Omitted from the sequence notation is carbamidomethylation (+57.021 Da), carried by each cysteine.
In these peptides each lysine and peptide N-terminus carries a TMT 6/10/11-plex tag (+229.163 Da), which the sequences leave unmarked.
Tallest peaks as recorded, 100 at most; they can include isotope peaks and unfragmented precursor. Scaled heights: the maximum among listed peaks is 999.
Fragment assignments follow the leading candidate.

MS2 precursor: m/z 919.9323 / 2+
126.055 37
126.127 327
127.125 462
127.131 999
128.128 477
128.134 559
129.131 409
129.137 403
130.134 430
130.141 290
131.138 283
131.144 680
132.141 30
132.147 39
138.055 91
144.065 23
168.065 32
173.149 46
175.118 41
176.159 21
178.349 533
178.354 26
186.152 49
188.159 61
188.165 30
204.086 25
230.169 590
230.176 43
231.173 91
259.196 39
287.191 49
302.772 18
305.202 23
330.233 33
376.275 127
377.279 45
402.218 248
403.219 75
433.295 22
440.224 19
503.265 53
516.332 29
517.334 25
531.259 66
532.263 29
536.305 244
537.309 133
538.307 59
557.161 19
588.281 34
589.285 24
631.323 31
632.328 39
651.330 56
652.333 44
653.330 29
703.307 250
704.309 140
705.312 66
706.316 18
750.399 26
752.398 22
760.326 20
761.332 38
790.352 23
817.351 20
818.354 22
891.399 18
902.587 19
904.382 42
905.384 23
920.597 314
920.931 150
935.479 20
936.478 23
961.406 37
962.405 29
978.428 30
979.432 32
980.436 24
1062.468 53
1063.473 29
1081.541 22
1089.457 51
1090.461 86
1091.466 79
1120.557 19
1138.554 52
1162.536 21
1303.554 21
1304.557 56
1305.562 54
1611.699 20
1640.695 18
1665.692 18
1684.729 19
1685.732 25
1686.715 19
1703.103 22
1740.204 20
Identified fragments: 376.28 y1 | 536.31 y2 | 651.33 y3 | 750.40 y4 | 935.48 y6 | 287.19 b1 | 402.22 b2 | 531.26 b3 | 588.28 b4 | 703.31 b5 | 760.33 b6 | 817.35 b7 | 904.38 b8 | 961.41 b9 | 1089.46 b10 | 1303.55 b12 | 259.20 a1 | 503.27 a3 | 230.17 cleaved tag | 126.13 reporter | 127.13 reporter | 127.13 reporter | 128.13 reporter | 128.13 reporter | 129.13 reporter | 129.14 reporter | 130.13 reporter | 130.14 reporter | 131.14 reporter | 131.14 reporter | 132.14 reporter 13C | 132.15 reporter 13C | 231.17 cleaved tag 13C | 377.28 y1 13C | 403.22 b2 13C | 532.26 b3 13C | 537.31 y2 13C | 589.29 b4 13C | 652.33 y3 13C | 653.33 y3 13C2 | 704.31 b5 13C | 705.31 b5 13C2 | 706.32 b5 13C3 | 905.38 b8 13C | 936.48 y6 13C | 962.41 b9 13C
Leading candidate: GDEGDGGSGQVDCK
Assignment confidence: 0.99
Mods: only the fixed ones; Chemical formula: C67[13C]8H121N19[15N]2O30S; Calculated mass: 1837.8518 Da; Precursor error: -1.0 ppm; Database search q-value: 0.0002; Taxon: Homo sapiens; Neutral mass: 1837.850 Da

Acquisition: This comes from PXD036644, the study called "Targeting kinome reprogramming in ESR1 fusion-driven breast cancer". Species in the dataset: Homo sapiens and Mus musculus. Recorded for this sample: material: patient-derived xenograft tumor; clinical group: ER-positive breast cancer; fraction: 04. Protease used: trypsin. The peptide ions were fragmented by HCD; the mass spectrometer was LTQ Orbitrap.